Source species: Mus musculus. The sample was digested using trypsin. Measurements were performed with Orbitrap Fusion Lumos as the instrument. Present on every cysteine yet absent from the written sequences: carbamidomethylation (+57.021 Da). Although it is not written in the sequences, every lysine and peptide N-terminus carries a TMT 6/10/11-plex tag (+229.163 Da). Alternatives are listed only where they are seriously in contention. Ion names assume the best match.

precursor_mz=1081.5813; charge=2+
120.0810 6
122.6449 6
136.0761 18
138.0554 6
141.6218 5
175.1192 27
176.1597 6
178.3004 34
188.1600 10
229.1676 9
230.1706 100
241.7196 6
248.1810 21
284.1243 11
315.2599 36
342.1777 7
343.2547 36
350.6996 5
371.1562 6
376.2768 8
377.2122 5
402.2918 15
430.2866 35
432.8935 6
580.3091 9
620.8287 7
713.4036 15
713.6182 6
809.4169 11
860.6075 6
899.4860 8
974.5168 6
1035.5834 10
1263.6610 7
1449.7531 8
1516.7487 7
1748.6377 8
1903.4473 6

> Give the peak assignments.
y1 (175.1192) | y4 (580.3091) | y7 (809.4169) | y9 (1035.5834) | y11 (1263.6610) | y12 (1449.7531) | b1 (343.2547) | b2 (430.2866) | b5 (713.4036) | b6 (899.4860) | a1 (315.2599) | a2 (402.2918) | internal-PGE (284.1243) | internal-NNL (342.1777) | internal-SPGE (371.1562) | Imm-Y (136.0761) | whole tag (230.1706)

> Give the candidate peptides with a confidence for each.
- LSPGEWNNLIGATYIER (99%)